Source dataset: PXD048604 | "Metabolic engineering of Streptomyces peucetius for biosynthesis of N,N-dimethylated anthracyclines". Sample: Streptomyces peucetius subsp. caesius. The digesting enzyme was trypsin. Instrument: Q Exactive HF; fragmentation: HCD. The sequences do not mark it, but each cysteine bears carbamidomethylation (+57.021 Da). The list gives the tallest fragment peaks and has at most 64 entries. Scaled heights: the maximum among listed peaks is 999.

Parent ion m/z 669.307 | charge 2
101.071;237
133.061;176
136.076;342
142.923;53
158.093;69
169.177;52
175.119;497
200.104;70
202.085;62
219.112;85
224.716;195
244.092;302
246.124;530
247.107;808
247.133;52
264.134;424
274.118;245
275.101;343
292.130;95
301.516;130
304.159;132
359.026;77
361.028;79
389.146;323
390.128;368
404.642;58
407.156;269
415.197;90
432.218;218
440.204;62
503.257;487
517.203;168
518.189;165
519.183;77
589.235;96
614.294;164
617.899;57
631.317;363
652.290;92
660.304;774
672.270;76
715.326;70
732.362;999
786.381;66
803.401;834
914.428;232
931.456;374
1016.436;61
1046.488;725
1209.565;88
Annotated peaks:
a1 101.071
Imm-Y 136.076
y1-NH3 158.093
y1 175.119
QA internal 200.104
DQ internal 244.092
a2 264.134
b2-H2O 274.118
b2-NH3 275.101
b2 292.130
y2 304.159
b3-H2O 389.146
b3-NH3 390.128
b3 407.156
y3-NH3 415.197
y3 432.218
y4 503.257
b4-H2O 517.203
b4-NH3 518.189
b5-NH3 589.235
y5-NH3 614.294
y5 631.317
precursor-H2O++ 660.304
y6-NH3 715.326
y6 732.362
y7-NH3 786.381
y7 803.401
y8-NH3 914.428
y8 931.456
b9-H2O 1016.436
y9 1046.488
y10 1209.565
Call: QYDQATQAQER [confident]
Modified residues: none
Formula: C54H84N18O22
Monoisotopic mass: 1336.6008 Da
Share of listed intensity explained: 78%
Bond coverage: 10 of 10
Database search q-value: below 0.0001
Source protein: Trigger factor (tig, A0ABY6I559)
Residues: 275-285
Protein's organism: Streptomyces peucetius
Measured neutral mass: 1336.599 Da